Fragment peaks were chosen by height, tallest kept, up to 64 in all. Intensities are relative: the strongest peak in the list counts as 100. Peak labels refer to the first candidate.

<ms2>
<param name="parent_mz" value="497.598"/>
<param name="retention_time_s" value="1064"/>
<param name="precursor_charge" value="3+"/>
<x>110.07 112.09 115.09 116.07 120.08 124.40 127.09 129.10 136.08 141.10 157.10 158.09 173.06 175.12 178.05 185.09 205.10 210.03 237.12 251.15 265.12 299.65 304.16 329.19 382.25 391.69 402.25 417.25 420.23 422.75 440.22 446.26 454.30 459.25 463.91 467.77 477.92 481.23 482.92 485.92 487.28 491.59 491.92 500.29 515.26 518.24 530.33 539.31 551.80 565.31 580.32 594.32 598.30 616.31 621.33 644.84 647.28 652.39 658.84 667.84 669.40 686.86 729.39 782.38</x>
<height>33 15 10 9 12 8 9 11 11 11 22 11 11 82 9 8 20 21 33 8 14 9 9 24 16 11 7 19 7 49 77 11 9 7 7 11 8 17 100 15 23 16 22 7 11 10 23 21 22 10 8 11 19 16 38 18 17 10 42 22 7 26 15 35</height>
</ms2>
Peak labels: y1 (175.12); y2 (304.16); y3 (417.25); y4 (530.33); y7²⁺ (422.75); y8²⁺ (487.28); y9²⁺ (551.80); y10³⁺ (420.23); y11³⁺ (463.91); b4 (518.24); b5 (647.28); b8²⁺ (481.23); b10²⁺ (594.32); b11²⁺ (658.84); y1-NH3 (158.09); y5-NH3 (669.40); y10-NH3²⁺ (621.33); y11-NH3²⁺ (686.86); a2 (205.10); p-H2O³⁺ (491.59); p-NH3³⁺ (491.92); immonium R-NH3 (112.09)
Peptide call: TMREEGTRLLER
Probability: 0.99
Also possible: none
Theoretical neutral mass: 1489.7671 Da
Bonds covered: 9 of 11
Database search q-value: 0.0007
Protein match: Putative Universal stress protein (NITINOP_0546, A0A0S4KV56)
Protein positions: 60-71
Species: Candidatus Nitrospira
Residues the ladder does not order: G6-R8

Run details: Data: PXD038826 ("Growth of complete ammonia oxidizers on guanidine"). organism=Candidatus Nitrospira inopinata. Proteomics of the comammox bacterium Nitrospira inopinata grown on guanidine or ammonium as sole substrate. The design compares protein expression between the two substrate treatments, with replicate cultures. The digestion used trypsin. For these measurements the instrument was Q Exactive HF and fragmentation was done by HCD.